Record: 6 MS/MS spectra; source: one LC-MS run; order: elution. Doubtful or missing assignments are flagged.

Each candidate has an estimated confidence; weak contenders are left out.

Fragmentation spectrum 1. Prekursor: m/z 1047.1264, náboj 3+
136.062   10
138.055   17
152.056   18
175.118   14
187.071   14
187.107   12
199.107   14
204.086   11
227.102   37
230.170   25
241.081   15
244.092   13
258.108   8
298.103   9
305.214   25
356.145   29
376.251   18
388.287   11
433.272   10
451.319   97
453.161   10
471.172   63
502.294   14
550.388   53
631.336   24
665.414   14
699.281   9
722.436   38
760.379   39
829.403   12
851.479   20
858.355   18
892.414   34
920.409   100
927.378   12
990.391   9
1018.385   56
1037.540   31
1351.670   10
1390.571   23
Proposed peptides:
1) [+304.2071]-AGS[+79.9663]EEC[+57.0215]PEEDVEAADQGEEGDVK[+304.2071] at M+1 (confidence 99%)
Matched intensity: 79% | From protein: Lysine-specific demethylase 4A (Kdm4a, Q8BW72) | Location: 364-386 | Order taken from the database: S3-E5, P7-A13, A14-Q16, G17-E18
Peak labels:
ion	m/z
internal AD	187.071
internal PE-CO	199.107
internal PE	227.102
internal DQ	244.092
internal AAD	258.108
tag ion	305.214
internal PEE	356.145
b(1)	376.251
b(2)	433.272
y(1)	451.319
internal PEED	471.172
b(3)-H3PO4	502.294
y(2)	550.388
b(4)-H3PO4	631.336
y(3)	665.414
internal PEEDVE	699.281
y(4)	722.436
b(5)-H3PO4	760.379
y(5)	851.479
b(5)	858.355
b(6)-H3PO4	920.409
a(6)	990.391
b(6)	1018.385
y(7)	1037.540
y(10)	1351.670
b(10)-H3PO4	1390.571

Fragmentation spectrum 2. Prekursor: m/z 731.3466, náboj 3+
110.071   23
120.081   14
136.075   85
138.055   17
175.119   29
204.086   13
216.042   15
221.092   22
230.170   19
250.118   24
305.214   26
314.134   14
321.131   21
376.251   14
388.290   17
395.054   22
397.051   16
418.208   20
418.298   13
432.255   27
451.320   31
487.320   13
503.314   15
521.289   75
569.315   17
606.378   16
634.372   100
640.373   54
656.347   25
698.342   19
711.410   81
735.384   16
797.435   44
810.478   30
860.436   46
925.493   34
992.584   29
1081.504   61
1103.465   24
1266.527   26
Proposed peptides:
1) [+304.2071]-SEIYQYY[+79.9663]GFSHTVGR at M+1 (confidence 95%)
Matched intensity: 52% | From protein: Transient receptor potential cation channel subfamily V member 4 (Trpv4, Q9EPK8) | Location: 802-816 | Order taken from the database: S1-E2, G8-F9, T12-G14
Peak labels:
ion	m/z
H immonium	110.071
F immonium	120.081
Y immonium	136.075
y(1)	175.119
Y(ph) immonium	216.042
tag ion	305.214
y(4)	432.255
b(2)	521.289
y(5)	569.315
a(3)	606.378
b(3)	634.372
y(6)	656.347
b(4)	797.435
y(8)	860.436
b(5)	925.493
y(9)	1103.465
y(10)	1266.527

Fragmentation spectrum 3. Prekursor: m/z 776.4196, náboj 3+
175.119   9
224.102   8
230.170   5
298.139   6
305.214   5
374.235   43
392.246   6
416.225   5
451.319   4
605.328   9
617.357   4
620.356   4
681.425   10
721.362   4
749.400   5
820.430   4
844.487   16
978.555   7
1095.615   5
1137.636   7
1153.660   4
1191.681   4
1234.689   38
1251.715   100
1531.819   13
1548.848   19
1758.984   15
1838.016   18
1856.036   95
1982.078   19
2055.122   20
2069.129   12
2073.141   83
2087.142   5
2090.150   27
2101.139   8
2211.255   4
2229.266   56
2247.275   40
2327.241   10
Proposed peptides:
1) [+304.2071]-S[+79.9663]PPLPAEPPGRPLSATLSR (confidence 90%)
Mass error: -0.0 ppm | Matched intensity: 50% | From protein: Transport and Golgi organization protein 1 homolog (Mia3, Q8BI84) | Location: 1705-1723 | Order taken from the database: P3-L4, P5-E7, P8-R11, P12-S18
Peak labels:
ion	m/z
y(1)	175.119
internal PAE	298.139
tag ion	305.214
internal PPLPAE	605.328
y(12)-H2O²⁺	617.357
b(4)-H3PO4	681.425
y(8)	844.487
b(7)-H3PO4	978.555
y(11)-NH3	1137.636
y(12)-NH3	1234.689
y(12)	1251.715
y(15)-NH3	1531.819
y(15)	1548.848
y(17)	1758.984
y(18)-H2O	1838.016
y(18)	1856.036
p	2327.241

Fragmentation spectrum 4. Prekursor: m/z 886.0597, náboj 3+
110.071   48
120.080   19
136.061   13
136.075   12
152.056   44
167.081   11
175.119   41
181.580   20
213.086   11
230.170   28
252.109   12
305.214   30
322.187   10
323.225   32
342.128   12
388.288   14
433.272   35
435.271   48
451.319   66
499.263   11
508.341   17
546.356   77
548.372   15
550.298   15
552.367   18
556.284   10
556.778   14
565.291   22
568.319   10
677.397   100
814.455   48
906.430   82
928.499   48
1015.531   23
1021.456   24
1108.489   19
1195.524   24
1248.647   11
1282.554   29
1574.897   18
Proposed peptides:
1) [+304.2071]-QLMHNSNFS[+79.9663]SSN[+0.9840]GSTEDLFR (confidence 90%)
Mass error: -0.9 ppm | Matched intensity: 69% | From protein: Rab11 family-interacting protein 4 (Rab11fip4, Q8BQP8) | Location: 310-329 | Order taken from the database: F8-E16
Peak labels:
ion	m/z
H immonium	110.071
F immonium	120.080
y(1)	175.119
internal HN	252.109
tag ion	305.214
y(2)	322.187
b(1)	433.272
y(3)	435.271
b(6)-H2O²⁺	499.263
b(2)	546.356
y(4)	550.298
b(7)-H2O²⁺	556.284
b(7)-NH3²⁺	556.778
b(7)²⁺	565.291
b(3)	677.397
b(4)	814.455
y(8)-H2O	906.430
b(5)	928.499
b(6)	1015.531
y(9)-H2O	1021.456
y(10)-H2O	1108.489
y(11)-H2O	1195.524
y(12)-H3PO4	1282.554

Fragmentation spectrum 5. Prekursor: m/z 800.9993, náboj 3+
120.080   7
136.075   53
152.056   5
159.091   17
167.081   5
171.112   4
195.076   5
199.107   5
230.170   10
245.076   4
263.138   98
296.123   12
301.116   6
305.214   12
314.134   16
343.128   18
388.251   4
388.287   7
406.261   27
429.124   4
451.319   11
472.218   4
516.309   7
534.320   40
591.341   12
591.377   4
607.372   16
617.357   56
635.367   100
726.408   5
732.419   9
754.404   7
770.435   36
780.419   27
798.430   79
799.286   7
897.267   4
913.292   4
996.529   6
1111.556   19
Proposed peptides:
1) [+304.2071]-TQTYPTDWSDDES[+79.9663]NNPF (confidence 50%)
2) [+304.2071]-TQTYPTDWS[+79.9663]DDESNNPF (confidence 40%)
The fragments leave the site open.
From protein: Protein kinase C and casein kinase substrate in neurons protein 2 (Pacsin2, Q9WVE8) | Location: 391-407
Peak labels (best match):
ion	m/z
F immonium	120.080
Y immonium	136.075
W immonium	159.091
internal PT-CO	171.112
internal PT	199.107
internal DE	245.076
y(2)	263.138
internal PTD-H2O	296.123
tag ion	305.214
internal PTD	314.134
b(1)	406.261
b(2)-H2O	516.309
b(2)	534.320
a(3)	607.372
b(3)-H2O	617.357
b(3)	635.367
a(4)	770.435
b(4)-H2O	780.419
b(4)	798.430
b(6)	996.529
b(7)	1111.556

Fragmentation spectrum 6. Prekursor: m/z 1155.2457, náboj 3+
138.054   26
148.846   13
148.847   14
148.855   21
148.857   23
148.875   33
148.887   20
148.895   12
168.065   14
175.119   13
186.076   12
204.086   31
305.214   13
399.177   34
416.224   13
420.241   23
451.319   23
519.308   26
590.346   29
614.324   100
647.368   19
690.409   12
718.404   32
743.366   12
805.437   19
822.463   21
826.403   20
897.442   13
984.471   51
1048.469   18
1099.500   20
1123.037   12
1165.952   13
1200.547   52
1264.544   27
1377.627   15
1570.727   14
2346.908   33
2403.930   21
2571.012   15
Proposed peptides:
1) [+304.2071]-DVC[+57.0215]VEASESSYQFGIIGNDRVSGAGLSPSR at M+2 (confidence 55%)
Peak labels:
ion	m/z
y(1)	175.119
tag ion	305.214
y(9)²⁺	416.224
b(1)	420.241
b(2)	519.308

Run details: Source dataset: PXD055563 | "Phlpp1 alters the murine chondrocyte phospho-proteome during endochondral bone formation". Species sampled: Mus musculus. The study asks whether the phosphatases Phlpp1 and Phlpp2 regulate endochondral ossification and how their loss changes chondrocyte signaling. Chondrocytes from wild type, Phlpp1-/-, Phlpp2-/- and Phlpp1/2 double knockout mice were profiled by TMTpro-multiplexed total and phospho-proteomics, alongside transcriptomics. Sample conditions: material: chondrocytes; extract: phosphopeptide enriched (Fe-NTA); fraction: 08. Digestion was done with trypsin. Acquired on Orbitrap Fusion Lumos.